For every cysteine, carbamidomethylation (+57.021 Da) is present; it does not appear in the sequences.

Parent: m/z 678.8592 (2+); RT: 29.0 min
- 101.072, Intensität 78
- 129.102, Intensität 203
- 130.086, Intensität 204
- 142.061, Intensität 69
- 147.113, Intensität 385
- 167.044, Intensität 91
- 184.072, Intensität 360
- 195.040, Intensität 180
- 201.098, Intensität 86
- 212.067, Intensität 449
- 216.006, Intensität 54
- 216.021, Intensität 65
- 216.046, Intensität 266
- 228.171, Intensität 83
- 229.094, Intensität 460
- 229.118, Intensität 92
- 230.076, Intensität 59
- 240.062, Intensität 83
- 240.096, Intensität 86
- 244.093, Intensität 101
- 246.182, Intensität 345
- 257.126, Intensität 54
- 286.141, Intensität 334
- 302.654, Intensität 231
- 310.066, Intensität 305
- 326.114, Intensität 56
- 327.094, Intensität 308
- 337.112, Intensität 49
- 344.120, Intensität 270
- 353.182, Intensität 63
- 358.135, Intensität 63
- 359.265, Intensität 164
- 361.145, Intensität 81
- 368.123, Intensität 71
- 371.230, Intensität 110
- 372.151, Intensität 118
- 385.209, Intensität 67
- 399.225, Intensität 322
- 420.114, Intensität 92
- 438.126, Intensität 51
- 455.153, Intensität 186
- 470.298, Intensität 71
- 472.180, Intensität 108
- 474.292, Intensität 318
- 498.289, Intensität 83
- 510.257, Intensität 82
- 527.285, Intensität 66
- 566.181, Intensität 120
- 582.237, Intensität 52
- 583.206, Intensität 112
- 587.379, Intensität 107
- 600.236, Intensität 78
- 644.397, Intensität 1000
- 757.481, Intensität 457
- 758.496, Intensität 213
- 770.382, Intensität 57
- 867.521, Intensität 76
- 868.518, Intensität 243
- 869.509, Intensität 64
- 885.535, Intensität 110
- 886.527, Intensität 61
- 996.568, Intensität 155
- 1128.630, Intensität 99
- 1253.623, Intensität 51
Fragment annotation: 147.113 = y1 | 246.182 = y2 | 359.265 = y3 | 474.292 = y4 | 587.379 = y5 | 644.397 = y6 | 757.481 = y7 | 885.535 = y8 | 1128.630 = y10 | 229.094 = b2 | 344.120 = b3 | 472.180 = b4 | 600.236 = b5 | 129.102 = y1-H2O | 130.086 = y1-NH3 | 228.171 = y2-H2O | 867.521 = y8-H2O | 868.518 = y8-NH3 | 996.568 = y9-NH3 | 212.067 = b2-NH3 | 326.114 = b3-H2O | 327.094 = b3-NH3 | 455.153 = b4-NH3 | 583.206 = b5-NH3 | 201.098 = a2 | 229.118 = int. ID | 230.076 = int. ND | 244.093 = int. DQ | 257.126 = int. QQ | 286.141 = int. GID | 358.135 = int. NDQ | 372.151 = int. DQQ | 399.225 = int. IGID | 101.072 = imm. Q
Peptide: NNDQQIGIDIVK, 0.99
Modified residues: none
Matched intensity: 69%
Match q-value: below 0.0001
From protein: Heat shock protein 60 (EmuJ_001190900, A0A068XUP7)
Species: Echinococcus multilocularis

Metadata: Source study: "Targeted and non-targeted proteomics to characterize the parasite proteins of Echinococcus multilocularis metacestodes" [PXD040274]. The sample was prepared from Echinococcus multilocularis. The sample: material: metacestode vesicle tissue; method: nanoLC C18, Q Exactive, data-dependent label-free. Proteolysis was carried out with trypsin. Fragmentation: HCD.